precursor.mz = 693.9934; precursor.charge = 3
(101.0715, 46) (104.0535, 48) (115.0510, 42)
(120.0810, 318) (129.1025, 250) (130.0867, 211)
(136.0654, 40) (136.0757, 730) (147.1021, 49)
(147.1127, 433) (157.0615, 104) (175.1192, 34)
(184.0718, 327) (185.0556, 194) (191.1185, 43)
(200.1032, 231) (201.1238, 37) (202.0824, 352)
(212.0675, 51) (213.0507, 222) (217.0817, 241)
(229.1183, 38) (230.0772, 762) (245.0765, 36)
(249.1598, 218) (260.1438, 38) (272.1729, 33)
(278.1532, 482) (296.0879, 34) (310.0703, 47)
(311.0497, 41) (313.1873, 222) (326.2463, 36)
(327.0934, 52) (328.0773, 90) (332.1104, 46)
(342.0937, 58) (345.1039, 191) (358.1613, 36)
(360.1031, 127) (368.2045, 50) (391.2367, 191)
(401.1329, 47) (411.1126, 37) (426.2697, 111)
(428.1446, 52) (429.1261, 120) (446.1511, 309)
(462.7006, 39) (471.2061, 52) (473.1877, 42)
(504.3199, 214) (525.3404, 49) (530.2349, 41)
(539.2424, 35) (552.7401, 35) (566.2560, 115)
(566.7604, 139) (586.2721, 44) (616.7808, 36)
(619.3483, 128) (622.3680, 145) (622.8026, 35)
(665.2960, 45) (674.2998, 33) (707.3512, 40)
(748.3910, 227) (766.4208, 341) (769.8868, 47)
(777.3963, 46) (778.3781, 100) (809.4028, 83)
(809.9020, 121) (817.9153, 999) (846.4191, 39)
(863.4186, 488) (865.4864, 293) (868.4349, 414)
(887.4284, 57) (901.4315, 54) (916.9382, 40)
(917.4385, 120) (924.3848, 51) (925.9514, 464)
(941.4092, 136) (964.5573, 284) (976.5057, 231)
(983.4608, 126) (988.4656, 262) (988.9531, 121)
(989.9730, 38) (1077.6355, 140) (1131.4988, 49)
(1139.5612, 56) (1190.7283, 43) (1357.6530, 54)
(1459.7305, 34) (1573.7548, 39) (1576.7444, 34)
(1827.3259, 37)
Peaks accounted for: 147.1127 is y1+ +K, 278.1532 is y2+ +M, 391.2367 is y3+ +L, 504.3199 is y4+ +L, 619.3483 is y5+ +D, 748.3910 is y6+ +E, 863.4186 is y7+ +D, 976.5057 is y8+ +L, 1139.5612 is y9+ +Y, 817.9153 is y13++, 868.4349 is y14++ +T, 925.9514 is y15++ +D, 983.4608 is y16++ +D, 230.0772 is b2+ +ND, 345.1039 is b3+ +D, 446.1511 is b4+ +T, 941.4092 is b8+, 471.2061 is b8++, 552.7401 is b9++ +Y, 129.1025 is y1-H2O+, 130.0867 is y1-NH3+, 260.1438 is y2-H2O+, 809.4028 is y13-NH3++, 916.9382 is y15-H2O++, 917.4385 is y15-NH3++, 212.0675 is b2-H2O+, 213.0507 is b2-NH3+, 327.0934 is b3-H2O+, 328.0773 is b3-NH3+, 428.1446 is b4-H2O+, 429.1261 is b4-NH3+, 924.3848 is b8-NH3+, 202.0824 is a2+, 201.1238 is int. LD-CO, 217.0817 is int. DT, 229.1183 is int. LD, 245.0765 is int. DE, 332.1104 is int. DDT, 342.0937 is int. DED-H2O, 358.1613 is int. LDE, 360.1031 is int. DED, 368.2045 is int. PNR, 473.1877 is int. LDED, 101.0715 is immonium Q, 104.0535 is immonium M, 136.0757 is immonium Y, 809.9020 is y13-NH3++ 13C
Matches:
#1 NDDTPNRQYLDEDLLMK [0.99]
Mods: none
Elemental formula: C87H138N24O33S
Calculated monoisotopic mass: 2078.9579 Da
Precursor mass error: +0.2 ppm
Bond coverage: 13 of 16
Order not fixed by the main ion series: P5-Q8

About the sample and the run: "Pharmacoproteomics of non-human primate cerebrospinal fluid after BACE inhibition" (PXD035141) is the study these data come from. Species sampled: Macaca mulatta. Sample details: material: cerebrospinal fluid. Digestion enzyme: trypsin. The spectra come from Q Exactive, and fragmentation was by HCD.